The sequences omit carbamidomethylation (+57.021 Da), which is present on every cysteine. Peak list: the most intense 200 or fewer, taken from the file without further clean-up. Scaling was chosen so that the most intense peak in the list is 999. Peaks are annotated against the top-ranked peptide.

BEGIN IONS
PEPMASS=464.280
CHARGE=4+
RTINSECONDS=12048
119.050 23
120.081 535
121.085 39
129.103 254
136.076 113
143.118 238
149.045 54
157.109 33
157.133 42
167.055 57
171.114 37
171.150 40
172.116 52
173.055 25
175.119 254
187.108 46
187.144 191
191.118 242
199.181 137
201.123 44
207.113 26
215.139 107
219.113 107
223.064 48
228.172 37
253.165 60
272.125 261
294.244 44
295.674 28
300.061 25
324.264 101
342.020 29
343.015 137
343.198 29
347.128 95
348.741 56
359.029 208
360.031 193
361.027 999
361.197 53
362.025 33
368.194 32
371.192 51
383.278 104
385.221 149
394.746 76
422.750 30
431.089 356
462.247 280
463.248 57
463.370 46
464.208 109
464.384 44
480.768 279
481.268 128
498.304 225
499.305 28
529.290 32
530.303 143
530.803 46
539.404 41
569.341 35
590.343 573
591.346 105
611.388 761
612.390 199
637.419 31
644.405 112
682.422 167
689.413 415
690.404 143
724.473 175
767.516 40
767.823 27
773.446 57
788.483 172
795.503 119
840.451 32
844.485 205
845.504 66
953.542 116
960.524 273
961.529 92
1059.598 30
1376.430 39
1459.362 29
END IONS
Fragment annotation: y1 +R at 175.12 | y2 +W at 361.20 | y3 +T at 462.25 | y4 +K at 590.34 | y4^2+ at 295.67 | y5 +V at 689.41 | y6 +V at 788.48 | y6^2+ at 394.75 | y8 +GD at 960.52 | y8^2+ at 480.77 | y9 +V at 1059.60 | y9^2+ at 530.30 | b3 +LIR at 383.28 | b5 +ID at 611.39 | b6 +L at 724.47 | b7 +A at 795.50 | y1-18 at 157.11 | a2 at 199.18 | a7 at 767.52 | internal VGD at 272.13 | internal VGDV at 371.19 | internal RID at 385.22 | internal IRID at 498.30 | y3 isotope at 463.25 | y8^2+ isotope at 481.27 | internal IRID isotope at 499.31 | y9^2+ isotope at 530.80 | y4 isotope at 591.35 | b5 isotope at 612.39 | y8 isotope at 961.53
Peptide call: LIRIDLAVGDVVKTWR
Confidence in the match: 0.99
Alternative assignments: none found
Mods: none
Elemental formula: C85H144N24O22
Theoretical neutral mass: 1853.0887 Da
Explained intensity: 46%
Species: Homo sapiens
Measured neutral mass: 1853.091 Da
Residues the ladder does not order: L1-R3, I4-D5, G9-D10

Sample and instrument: Material from Homo sapiens was analysed. Conditions of this sample: material: peripheral blood mononuclear cells; treatment: inflammatory stimulation; extract: cytoplasmic protein fraction; method: Q Exactive, shotgun LC-MS/MS. Protease for the digest: trypsin. The technique used to fragment the peptides was HCD.